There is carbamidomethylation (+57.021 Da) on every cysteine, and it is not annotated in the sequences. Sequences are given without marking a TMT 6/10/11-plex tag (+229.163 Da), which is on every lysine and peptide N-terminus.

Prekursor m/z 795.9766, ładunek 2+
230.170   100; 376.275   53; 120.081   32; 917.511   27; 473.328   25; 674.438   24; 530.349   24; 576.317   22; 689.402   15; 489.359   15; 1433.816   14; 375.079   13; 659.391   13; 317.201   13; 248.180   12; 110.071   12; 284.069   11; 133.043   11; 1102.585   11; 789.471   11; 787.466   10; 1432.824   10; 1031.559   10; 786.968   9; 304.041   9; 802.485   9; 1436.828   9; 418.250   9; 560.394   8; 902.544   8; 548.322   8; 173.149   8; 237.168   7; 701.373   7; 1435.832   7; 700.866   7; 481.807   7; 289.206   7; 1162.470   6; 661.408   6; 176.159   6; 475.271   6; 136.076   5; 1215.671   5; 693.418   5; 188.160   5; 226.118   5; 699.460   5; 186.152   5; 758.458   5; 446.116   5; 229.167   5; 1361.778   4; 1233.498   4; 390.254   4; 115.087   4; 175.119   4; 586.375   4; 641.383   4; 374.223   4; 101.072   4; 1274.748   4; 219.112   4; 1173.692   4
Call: STGTLLN[Deamidated]NAIK
Conf.: very high
Mods: deamidation on N7; Calculated mass: 1589.9394 Da; Matched intensity: 55%; Source protein: Alpha-2-macroglobulin (A2M, Q7SIH1); Protein positions: 1119-1129; Taxon: Bos taurus; Measured neutral mass: 1589.939 Da
Fragment annotation:
  376.28 y1+
  489.36 y2+
  560.39 y3+
  674.44 y4+
  789.47 y5+
  902.54 y6+
  1173.69 y9+
  1274.75 y10+
  317.20 b1+
  418.25 b2+
  475.27 b3+
  576.32 b4+
  689.40 b5+
  802.49 b6+
  917.51 b7+
  1031.56 b8+
  1102.59 b9+
  1215.67 b10+
  289.21 a1+
  390.25 a2+
  548.32 a4+
  661.41 a5+
  786.97 parent-H2O++
  787.47 parent-NH3++
  230.17 intact tag

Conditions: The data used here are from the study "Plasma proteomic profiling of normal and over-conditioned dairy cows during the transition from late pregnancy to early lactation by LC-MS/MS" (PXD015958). Sample: Bos taurus. Sample conditions: strain: Holstein; material: blood plasma. Peptides were produced with trypsin as the protease. The mass spectrometer used for acquisition was Q Exactive Plus.